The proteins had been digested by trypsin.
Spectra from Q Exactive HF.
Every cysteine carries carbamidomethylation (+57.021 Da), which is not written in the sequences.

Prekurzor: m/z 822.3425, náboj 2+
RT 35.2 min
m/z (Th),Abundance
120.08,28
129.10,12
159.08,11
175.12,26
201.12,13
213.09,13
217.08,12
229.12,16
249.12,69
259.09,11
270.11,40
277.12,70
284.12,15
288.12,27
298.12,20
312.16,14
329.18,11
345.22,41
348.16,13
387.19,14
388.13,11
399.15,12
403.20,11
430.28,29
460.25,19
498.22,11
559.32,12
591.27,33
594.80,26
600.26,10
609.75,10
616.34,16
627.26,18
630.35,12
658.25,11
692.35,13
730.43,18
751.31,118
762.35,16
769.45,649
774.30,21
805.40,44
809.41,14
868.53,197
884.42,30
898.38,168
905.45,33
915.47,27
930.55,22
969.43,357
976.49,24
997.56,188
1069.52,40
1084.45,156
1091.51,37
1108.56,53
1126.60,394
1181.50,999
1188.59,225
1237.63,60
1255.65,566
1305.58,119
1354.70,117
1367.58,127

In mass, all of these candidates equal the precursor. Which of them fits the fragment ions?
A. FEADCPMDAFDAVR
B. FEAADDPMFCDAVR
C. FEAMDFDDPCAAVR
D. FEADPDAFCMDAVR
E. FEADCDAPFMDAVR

Best fit: D

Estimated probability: 0.99
Peak annotations: imm(F) 120.08, y1+ 175.12, a2+ 249.12, b2+ 277.12, ADP internal 284.12, y3+ 345.22, b3+ 348.16, ADPD internal 399.15, y4+ 460.25, y6+ 751.31, y7+ 898.38, y8+ 969.43, y9+ 1084.45, y10+ 1181.50, y12+ 1367.58